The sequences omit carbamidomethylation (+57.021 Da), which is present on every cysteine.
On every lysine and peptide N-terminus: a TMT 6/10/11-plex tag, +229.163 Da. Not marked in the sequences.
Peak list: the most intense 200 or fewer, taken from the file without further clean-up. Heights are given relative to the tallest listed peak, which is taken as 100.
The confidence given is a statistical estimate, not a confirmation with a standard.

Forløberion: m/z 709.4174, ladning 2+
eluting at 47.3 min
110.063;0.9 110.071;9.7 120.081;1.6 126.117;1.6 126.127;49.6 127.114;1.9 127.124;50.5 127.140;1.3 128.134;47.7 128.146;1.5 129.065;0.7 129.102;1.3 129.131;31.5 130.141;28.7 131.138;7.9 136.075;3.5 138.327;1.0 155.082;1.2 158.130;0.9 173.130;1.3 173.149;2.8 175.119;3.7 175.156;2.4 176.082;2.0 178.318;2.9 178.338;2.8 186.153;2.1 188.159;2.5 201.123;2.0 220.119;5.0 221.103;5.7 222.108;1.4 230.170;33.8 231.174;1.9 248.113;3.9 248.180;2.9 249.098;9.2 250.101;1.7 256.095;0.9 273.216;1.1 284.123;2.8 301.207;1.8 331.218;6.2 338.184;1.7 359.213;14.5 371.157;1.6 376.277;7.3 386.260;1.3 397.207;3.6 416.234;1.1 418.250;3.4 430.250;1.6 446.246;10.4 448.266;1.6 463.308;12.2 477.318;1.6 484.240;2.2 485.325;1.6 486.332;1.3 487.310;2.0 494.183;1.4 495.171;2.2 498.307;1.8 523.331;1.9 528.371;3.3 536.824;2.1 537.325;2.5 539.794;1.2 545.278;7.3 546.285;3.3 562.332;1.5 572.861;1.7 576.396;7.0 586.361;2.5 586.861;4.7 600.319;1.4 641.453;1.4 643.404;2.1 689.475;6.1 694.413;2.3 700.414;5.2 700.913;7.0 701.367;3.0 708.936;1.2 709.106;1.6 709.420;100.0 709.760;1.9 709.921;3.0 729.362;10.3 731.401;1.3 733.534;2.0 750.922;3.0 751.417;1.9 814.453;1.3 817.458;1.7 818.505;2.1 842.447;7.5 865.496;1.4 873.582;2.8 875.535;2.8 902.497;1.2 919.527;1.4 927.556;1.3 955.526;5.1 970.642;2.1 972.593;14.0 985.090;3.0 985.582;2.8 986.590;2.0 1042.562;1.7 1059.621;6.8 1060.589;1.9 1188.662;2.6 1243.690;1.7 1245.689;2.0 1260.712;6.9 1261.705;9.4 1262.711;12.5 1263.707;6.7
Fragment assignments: 376.277 is y1 +K, 463.308 is y2 +S, 576.396 is y3 +I, 689.475 is y4 +L, 875.535 is y6 +GE, 972.593 is y7 +P, 1059.621 is y8 +S, 359.213 is b1 +E, 446.246 is b2 +S, 600.319 is b4 +PG, 729.362 is b5 +E, 842.447 is b6 +L, 955.526 is b7 +I, 1042.562 is b8 +S, 331.218 is a1, 418.250 is a2, 701.367 is a5, 814.453 is a6, 700.414 is precursor-H2O²⁺, 709.420 is precursor²⁺, 284.123 is int PGE, 371.157 is int SPGE, 397.207 is int PGEL, 230.170 is cleaved tag, 126.117 is tag reporter, 126.127 is tag reporter, 127.124 is tag reporter, 128.134 is tag reporter, 129.131 is tag reporter, 130.141 is tag reporter, 131.138 is tag reporter, 231.174 is cleaved tag iso1, 700.913 is precursor-H2O²⁺ iso1, 709.921 is precursor²⁺ iso1
Peptide: ESPGELISK - near certain, 99%
Calculated monoisotopic mass: 1416.8230 Da
Cleavages seen: 8 of 8
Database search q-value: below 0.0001
Protein's organism: Homo sapiens
Neutral mass: 1416.820 Da
Stretches of unproven order: none

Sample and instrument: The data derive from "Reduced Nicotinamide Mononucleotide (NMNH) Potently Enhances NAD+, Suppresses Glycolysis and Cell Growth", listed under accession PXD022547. Sample origin: Homo sapiens. The sample: material: cultured cells. Digestion protease: trypsin. The spectra come from Orbitrap Fusion Lumos, and fragmentation was by HCD.